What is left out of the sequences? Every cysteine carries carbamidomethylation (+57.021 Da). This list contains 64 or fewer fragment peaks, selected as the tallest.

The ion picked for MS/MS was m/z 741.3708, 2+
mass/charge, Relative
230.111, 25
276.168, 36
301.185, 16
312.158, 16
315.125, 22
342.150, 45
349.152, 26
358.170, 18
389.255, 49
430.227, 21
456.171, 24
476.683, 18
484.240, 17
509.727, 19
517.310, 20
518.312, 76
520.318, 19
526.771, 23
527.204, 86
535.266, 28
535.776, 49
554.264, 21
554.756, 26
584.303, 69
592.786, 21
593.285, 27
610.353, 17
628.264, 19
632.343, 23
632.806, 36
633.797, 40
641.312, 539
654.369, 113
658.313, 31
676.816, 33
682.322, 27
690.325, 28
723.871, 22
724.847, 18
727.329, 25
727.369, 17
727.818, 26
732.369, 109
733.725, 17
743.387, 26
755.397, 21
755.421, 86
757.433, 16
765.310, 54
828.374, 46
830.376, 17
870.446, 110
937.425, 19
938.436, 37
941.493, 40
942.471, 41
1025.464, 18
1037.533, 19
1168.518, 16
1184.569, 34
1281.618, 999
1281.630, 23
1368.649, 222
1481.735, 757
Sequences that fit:
- LSPDQADTHQITR, probability 99%
PTMs: none | Mass error: +0.0 ppm | Share of listed intensity explained: 72% | Backbone bonds with an ion: 11 of 12 | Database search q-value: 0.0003 | Species: Caulobacter vibrioides | Order taken from the database: T12-R13
Peak annotations: 1281.62: y11, 1481.74: precursor, 641.31: y11^2+, 1368.65: y12, 654.37: y5, 870.45: y7, 732.37: precursor-18^2+, 755.42: y6, 389.26: y3, 828.37: b8, 941.49: y8, 632.81: y11-17^2+, 276.17: y2, 1184.57: y10, 535.27: y9^2+, 593.29: y10^2+ M+1, 727.33: b7, 592.79: y10^2+, 517.31: y4

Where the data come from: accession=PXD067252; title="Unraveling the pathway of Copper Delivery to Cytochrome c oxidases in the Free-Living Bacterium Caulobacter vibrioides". Origin (species): Caulobacter vibrioides NA1000. Experimental condition: strain: NA1000; material: whole cells. The proteins were cleaved with trypsin. Analysis was carried out on timsTOF Pro.